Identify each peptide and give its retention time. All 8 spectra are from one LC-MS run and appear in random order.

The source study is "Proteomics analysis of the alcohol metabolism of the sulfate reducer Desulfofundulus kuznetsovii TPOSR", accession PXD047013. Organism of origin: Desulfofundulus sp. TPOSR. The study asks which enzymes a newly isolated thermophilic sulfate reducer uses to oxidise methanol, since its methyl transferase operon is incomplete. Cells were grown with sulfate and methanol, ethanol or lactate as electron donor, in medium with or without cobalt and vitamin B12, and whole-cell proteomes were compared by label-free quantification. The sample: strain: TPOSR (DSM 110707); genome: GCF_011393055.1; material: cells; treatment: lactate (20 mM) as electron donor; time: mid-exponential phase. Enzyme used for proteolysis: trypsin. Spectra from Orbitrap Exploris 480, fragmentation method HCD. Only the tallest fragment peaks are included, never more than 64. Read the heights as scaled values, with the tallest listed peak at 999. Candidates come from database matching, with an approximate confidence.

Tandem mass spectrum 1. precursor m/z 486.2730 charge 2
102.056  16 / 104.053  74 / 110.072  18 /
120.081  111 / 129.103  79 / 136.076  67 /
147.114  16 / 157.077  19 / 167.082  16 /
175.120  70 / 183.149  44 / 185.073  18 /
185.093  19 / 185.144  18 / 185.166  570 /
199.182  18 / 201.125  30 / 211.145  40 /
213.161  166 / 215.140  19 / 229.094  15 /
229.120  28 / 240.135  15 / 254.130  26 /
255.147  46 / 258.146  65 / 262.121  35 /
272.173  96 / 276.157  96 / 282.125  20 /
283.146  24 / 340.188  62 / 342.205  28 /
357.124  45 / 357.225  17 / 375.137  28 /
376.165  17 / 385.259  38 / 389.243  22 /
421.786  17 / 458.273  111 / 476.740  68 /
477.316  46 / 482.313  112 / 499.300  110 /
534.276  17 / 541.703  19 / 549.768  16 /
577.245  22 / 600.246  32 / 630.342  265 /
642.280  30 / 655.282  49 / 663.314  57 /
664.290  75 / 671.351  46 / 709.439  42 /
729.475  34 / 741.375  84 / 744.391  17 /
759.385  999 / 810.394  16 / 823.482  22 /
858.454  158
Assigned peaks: 102.056 imm. E; 104.053 imm. M; 175.120 y1; 183.149 int(LP-CO); 185.166 a2; 201.125 int(VE-CO); 211.145 int(LP); 213.161 b2; 229.120 int(VE); 255.147 y2-NH3; 272.173 y2; 342.205 b3; 357.124 int(EMN-H2O); 375.137 int(EMN); 385.259 y3; 499.300 y4; 630.342 y5; 741.375 y6-H2O; 759.385 y6; 858.454 y7
Proposed peptides:
1. LVEMNLPR (very strong)
Eluted at 25.0 min

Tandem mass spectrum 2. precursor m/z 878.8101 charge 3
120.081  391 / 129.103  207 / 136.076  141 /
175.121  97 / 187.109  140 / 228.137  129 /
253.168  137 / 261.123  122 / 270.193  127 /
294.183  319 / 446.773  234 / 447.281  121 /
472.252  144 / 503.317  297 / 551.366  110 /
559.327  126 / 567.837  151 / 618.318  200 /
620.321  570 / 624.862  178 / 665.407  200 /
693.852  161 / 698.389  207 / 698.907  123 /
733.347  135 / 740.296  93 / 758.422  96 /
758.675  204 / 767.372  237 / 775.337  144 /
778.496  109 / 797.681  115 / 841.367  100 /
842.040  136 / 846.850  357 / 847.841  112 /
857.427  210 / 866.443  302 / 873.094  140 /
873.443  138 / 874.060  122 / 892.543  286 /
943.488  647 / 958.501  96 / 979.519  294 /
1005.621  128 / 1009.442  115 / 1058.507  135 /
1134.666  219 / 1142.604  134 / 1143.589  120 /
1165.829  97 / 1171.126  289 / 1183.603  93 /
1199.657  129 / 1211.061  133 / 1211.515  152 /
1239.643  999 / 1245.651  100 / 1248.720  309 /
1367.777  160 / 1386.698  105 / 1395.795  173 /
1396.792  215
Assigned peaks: 120.081 imm. F; 129.103 y1-H2O; 136.076 imm. Y; 175.121 b3-H2O++; 187.109 int(VS); 228.137 int(LN); 253.168 b2-NH3; 261.123 int(PY); 270.193 b2; 294.183 y2; 446.773 b8++; 503.317 b9++; 551.366 b5; 559.327 b10-NH3++; 567.837 b10++; 620.321 y10++; 624.862 b11++; 665.407 b6; 693.852 y11++; 698.389 b12++; 767.372 y6; 778.496 b7; 866.443 y7; 892.543 b8; 979.519 y8; 1005.621 b9; 1134.666 b10; 1142.604 y9; 1171.126 b20++; 1239.643 y10; 1248.720 b11; 1367.777 a12; 1386.698 y11; 1395.795 b12; 1396.792 b12 13C
Proposed peptides:
1. LRPALNINLENFPYLVSDRDFK (very strong)
Eluted at 41.1 min

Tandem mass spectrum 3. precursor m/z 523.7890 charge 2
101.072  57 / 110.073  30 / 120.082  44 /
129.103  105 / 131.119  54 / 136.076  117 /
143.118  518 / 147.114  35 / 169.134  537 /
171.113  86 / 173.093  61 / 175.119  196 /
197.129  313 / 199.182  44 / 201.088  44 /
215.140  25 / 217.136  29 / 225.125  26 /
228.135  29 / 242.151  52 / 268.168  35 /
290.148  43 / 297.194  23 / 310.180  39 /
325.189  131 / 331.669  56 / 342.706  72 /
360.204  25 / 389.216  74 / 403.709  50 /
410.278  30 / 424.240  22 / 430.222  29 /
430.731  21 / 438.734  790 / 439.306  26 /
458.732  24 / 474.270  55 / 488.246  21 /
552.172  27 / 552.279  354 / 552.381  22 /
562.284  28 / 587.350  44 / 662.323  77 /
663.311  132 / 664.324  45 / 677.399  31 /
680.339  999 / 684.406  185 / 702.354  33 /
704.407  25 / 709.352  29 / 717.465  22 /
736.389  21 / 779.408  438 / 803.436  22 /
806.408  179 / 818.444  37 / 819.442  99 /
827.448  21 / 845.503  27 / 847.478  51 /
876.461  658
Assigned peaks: 101.072 imm. Q; 136.076 imm. Y; 143.118 a2; 169.134 int(PV-CO); 171.113 b2; 175.119 y1; 197.129 int(PV); 228.135 int(VQ); 268.168 b3; 290.148 y2; 325.189 int(PVQ); 331.669 y5-H2O++; 389.216 y3; 430.222 y7-NH3++; 438.734 y7++; 552.279 y4; 662.323 y5-H2O; 663.311 y5-NH3; 680.339 y5; 779.408 y6; 876.461 y7
Proposed peptides:
1. GIPVQYVDR (very strong)
Eluted at 21.6 min

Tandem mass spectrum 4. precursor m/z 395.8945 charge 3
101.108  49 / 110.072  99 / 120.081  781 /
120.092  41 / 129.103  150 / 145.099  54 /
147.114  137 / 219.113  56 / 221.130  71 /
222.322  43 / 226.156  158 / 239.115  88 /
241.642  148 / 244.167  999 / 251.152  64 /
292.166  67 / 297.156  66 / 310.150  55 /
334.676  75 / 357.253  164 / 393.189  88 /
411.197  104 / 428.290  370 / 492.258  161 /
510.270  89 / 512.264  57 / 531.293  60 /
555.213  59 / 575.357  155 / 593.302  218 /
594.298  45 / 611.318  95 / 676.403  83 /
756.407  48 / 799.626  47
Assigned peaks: 101.108 imm. K; 110.072 imm. H; 120.081 imm. F; 129.103 y1-H2O; 145.099 a2; 147.114 y1; 219.113 int(FA); 226.156 y2-H2O; 239.115 int(TH); 244.167 y2; 297.156 b6-H2O++; 310.150 b3; 357.253 y3; 393.189 b4-H2O; 411.197 b4; 428.290 y4; 492.258 b5-H2O; 510.270 b5; 575.357 y5; 593.302 b6-H2O; 611.318 b6; 676.403 y6
Proposed peptides:
1. ATHTVTFALPK (very strong)
Eluted at 23.0 min

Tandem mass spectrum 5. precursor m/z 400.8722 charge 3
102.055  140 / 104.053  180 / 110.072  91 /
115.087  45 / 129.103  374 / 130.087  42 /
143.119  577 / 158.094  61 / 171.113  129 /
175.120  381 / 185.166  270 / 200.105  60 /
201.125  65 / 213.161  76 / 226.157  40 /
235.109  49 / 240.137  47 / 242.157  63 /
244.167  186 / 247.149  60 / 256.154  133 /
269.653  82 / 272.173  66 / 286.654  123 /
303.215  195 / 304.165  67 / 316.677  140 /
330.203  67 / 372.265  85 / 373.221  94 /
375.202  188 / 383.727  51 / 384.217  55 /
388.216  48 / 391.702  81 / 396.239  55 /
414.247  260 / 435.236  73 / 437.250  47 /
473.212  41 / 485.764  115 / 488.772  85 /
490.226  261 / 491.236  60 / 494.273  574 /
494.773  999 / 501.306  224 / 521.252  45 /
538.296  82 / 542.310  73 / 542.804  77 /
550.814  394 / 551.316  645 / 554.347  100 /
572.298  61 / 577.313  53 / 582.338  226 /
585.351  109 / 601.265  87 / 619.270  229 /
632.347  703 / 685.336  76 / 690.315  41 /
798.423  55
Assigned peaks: 102.055 imm. E; 158.094 y1-NH3; 175.120 y1; 247.149 b5-H2O++; 256.154 b5++; 304.165 y2; 375.202 y3; 396.239 b4-H2O; 414.247 b4; 490.226 y4; 494.273 b5-NH3; 554.347 a6; 572.298 y10++; 582.338 b6; 601.265 y5-H2O; 619.270 y5; 690.315 y6
Proposed peptides:
1. GRISPAEDAER (very strong)
Eluted at 9.7 min

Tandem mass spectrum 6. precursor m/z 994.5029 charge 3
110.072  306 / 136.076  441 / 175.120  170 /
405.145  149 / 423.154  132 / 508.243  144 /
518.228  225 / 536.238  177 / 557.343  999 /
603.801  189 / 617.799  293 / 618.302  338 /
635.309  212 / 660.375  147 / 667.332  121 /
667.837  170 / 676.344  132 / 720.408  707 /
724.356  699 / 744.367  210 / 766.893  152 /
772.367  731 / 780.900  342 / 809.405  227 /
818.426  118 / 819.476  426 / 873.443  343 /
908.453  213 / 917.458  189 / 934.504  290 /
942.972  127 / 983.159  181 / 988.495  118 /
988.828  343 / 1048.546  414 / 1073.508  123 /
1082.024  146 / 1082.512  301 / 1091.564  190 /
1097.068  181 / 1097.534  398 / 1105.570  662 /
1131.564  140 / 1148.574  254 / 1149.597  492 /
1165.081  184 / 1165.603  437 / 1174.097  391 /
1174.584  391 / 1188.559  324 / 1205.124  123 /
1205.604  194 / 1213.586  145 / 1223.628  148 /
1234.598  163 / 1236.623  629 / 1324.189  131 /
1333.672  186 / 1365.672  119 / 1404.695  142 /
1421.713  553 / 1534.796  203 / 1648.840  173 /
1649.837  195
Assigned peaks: 110.072 imm. H; 136.076 imm. Y; 175.120 y1; 405.145 b4-H2O; 423.154 b4; 508.243 a5; 518.228 b5-H2O; 536.238 b5; 557.343 y5; 617.799 b11++; 618.302 b11++ 13C; 635.309 b6; 667.332 b12++; 667.837 b12++ 13C; 676.344 int(PLDHVN); 720.408 y6; 724.356 b13++; 744.367 a7; 772.367 b7; 780.900 b14++; 809.405 b15++; 819.476 y7; 873.443 b16++; 908.453 b17-NH3++; 934.504 y8; 988.495 prec-H2O+++; 988.828 prec-NH3+++; 1048.546 y9; 1073.508 b20-NH3++; 1082.024 b20++; 1097.068 y20-NH3++; 1097.534 b10; 1105.570 y20++; 1149.597 y10; 1174.097 y21++; 1223.628 y22++; 1234.598 b11; 1236.623 y11; 1333.672 b12; 1404.695 y13-NH3; 1421.713 y13; 1534.796 y14; 1648.840 y15; 1649.837 y15 13C
Proposed peptides:
1. GDYSLVHPLDHVNLGQSTNDVYPTALR (very strong)
Eluted at 32.1 min

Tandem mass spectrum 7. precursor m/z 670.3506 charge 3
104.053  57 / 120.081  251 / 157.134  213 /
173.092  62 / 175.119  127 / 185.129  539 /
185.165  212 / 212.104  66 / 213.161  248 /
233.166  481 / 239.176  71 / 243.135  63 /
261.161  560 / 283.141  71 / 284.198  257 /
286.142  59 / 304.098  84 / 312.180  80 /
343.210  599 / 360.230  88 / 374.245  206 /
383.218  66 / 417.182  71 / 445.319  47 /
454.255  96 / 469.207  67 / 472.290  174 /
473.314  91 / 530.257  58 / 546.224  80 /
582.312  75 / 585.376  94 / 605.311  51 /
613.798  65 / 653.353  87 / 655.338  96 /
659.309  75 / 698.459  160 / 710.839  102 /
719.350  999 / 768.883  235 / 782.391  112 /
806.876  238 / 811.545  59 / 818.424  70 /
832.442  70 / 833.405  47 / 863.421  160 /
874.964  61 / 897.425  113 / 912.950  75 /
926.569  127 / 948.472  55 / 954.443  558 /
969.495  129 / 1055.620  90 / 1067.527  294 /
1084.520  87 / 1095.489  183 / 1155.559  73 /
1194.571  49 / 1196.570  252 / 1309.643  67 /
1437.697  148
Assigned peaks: 104.053 imm. M; 157.134 a2; 175.119 y1; 185.129 b2; 284.198 b3; 286.142 int(LGD); 304.098 int(GDM); 312.180 y2; 383.218 y3; 417.182 int(LGDM); 454.255 y4; 469.207 y9-NH3++; 582.312 y5; 653.353 y6; 655.338 y12++; 782.391 y7; 806.876 y15++; 863.421 y16++; 897.425 y8; 912.950 y17++; 948.472 y18++; 954.443 y9; 1067.527 y10; 1196.570 y11; 1309.643 y12
Proposed peptides:
1. IAVLGDMLELGDEAQAAHR (strong)
Eluted at 39.0 min

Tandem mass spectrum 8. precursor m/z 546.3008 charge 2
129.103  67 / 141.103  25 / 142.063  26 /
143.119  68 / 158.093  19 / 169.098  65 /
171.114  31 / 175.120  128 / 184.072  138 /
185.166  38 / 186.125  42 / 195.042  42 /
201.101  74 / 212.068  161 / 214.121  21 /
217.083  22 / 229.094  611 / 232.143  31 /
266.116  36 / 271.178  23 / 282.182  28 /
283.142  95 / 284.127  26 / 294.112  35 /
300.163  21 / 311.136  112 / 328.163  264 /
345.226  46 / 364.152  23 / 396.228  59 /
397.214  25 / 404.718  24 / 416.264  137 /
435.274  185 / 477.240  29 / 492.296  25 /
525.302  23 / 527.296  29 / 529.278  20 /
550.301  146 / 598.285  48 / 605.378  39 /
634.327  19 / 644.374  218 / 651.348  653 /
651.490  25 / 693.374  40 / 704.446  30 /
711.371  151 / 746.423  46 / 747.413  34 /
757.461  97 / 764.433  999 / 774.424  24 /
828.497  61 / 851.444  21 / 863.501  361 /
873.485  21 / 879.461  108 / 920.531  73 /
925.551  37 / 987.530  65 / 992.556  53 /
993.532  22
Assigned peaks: 158.093 y1-NH3; 175.120 y1; 186.125 int(NV-CO); 201.101 a2; 212.068 b2-NH3; 214.121 int(NV); 217.083 int(TD); 229.094 b2; 271.178 y2-NH3; 311.136 b3-NH3; 328.163 b3; 364.152 int(TDF); 435.274 y3; 477.240 int(LTDF); 550.301 y4; 634.327 y5-NH3; 651.348 y5; 746.423 y6-H2O; 747.413 y6-NH3; 764.433 y6; 863.501 y7
Proposed peptides:
1. NNVLTDFIR (very strong)
Further peaks fit a co-eluting peptide: GEKPADLPALVEAIGR, charge 3, m/z 545.98; its peaks: 232.143 y2; 345.226 y3; 416.264 y4; 598.285 b6; 644.374 y6; 711.371 b7; 757.461 y7; 828.497 y8; 879.461 b9; 925.551 y9
Eluted at 35.1 min